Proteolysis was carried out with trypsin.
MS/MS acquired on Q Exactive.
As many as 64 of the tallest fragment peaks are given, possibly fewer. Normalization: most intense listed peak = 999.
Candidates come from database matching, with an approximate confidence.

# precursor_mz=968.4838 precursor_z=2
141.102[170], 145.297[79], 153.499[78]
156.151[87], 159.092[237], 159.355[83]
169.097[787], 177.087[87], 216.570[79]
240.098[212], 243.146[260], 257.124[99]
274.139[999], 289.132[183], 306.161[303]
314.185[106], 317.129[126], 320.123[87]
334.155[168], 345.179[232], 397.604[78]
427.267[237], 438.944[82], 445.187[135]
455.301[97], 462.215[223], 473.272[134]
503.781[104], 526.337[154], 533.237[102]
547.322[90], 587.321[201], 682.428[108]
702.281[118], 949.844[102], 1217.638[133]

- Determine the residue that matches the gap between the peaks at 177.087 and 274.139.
  Observed difference: 97.052. Matching residue: proline (P). Residue mass: 97.053.

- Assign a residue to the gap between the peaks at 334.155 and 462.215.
  A residue mass of 128.059, that of glutamine (Q), matches the observed gap of 128.060.

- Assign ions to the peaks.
  int. AP-28 (141.102), W immonium (159.092), int. AP (169.097), y2 (177.087), int. NK (243.146), int. QQ (257.124), y3 (274.139), a2 (306.161), int. NKA (314.185), int. FDG (320.123), b2 (334.155), y4 (345.179), int. LNKA (427.267), b3-17 (445.187), int. VLNK (455.301), b3 (462.215), y5 (473.272), int. FQQE (533.237), y6 (587.321), b5-17 (702.281), y12 (1217.638)

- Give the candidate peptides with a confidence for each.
  WFQQEFDGVVLNKAPAS
Match confidence: 99%

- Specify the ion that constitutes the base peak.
  That peak, m/z 274.139, is y3: the last 3 residues (PAS), charge 1+.

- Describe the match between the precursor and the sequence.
  The calculated value is m/z 968.4836, and the resulting error is +0.2 ppm.

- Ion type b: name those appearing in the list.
  b2 and b3.